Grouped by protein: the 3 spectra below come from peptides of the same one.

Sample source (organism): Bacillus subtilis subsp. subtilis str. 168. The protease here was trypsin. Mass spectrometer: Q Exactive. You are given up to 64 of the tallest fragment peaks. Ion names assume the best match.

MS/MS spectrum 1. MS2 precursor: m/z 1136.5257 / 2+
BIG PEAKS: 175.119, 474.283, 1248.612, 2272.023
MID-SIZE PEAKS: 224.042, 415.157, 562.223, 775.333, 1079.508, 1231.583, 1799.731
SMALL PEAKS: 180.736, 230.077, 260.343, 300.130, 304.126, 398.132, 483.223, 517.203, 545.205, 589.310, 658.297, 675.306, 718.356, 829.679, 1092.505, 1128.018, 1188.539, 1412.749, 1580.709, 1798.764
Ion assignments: y1 at 175.119 | y3 at 474.283 | y4 at 589.310 | y5 at 718.356 | y9 at 1248.612 | b2 at 230.077 | b4 at 415.157 | b5 at 562.223 | b6 at 675.306 | b15 at 1798.764 | y9-NH3 at 1231.583 | y12-NH3 at 1580.709 | b4-NH3 at 398.132 | b5-NH3 at 545.205 | precursor-NH3²⁺ at 1128.018 | int(NGQ) at 300.130 | int(PNYRED) at 775.333
Best hit: DNGQFISFDPNYREDLWR
P(correct): 99%

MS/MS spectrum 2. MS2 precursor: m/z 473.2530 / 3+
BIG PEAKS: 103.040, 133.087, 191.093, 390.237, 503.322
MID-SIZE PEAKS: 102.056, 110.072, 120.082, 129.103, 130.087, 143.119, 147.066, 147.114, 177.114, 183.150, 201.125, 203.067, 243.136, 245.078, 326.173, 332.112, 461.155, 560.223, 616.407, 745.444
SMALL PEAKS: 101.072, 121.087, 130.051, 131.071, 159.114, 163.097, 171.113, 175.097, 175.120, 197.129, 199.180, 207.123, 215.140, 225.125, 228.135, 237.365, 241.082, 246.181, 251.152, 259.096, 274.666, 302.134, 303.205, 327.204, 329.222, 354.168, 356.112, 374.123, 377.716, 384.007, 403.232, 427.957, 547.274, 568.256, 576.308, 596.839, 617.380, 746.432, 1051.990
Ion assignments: y1 at 147.114 | y2 at 246.181 | y3 at 303.205 | y4 at 390.237 | y5 at 503.322 | y6 at 616.407 | y7 at 745.444 | b3 at 302.134 | b5 at 560.223 | y1-H2O at 129.103 | y1-NH3 at 130.087 | a2 at 159.114 | int(SDE) at 332.112 | int(DEE-H2O) at 356.112 | int(DEE) at 374.123 | int(SDEE) at 461.155 | imm. E at 102.056
Best hit: VSDEELEIISGVK
P(correct): 99%

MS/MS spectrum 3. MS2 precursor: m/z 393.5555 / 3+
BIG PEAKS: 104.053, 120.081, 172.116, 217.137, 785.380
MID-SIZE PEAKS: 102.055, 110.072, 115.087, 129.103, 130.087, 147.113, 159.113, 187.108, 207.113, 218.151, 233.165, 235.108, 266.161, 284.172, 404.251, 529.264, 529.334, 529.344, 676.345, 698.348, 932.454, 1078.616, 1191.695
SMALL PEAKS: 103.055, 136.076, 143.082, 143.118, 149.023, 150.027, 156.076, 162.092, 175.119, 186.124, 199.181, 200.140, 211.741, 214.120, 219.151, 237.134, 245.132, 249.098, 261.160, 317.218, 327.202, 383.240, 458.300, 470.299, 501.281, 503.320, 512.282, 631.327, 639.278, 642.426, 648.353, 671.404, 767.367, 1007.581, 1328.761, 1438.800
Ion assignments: y1 at 147.113 | y2 at 218.151 | y3 at 317.218 | y3²⁺ at 159.113 | y4 at 404.251 | y5 at 503.320 | b6 at 676.345 | y1-H2O at 129.103 | y1-NH3 at 130.087 | y2-H2O at 200.140 | imm. E at 102.055 | imm. F at 120.081
Best hit: GRVSEFVSVAK
P(correct): 99%

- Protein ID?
  Uncharacterized sugar kinase YdjE (ydjE, O34768).

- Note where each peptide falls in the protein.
  DNGQFISFDPNYREDLWR (157-174), GRVSEFVSVAK (175-185), VSDEELEIISGVK (196-208).

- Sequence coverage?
  42 of its 320 residues (13%).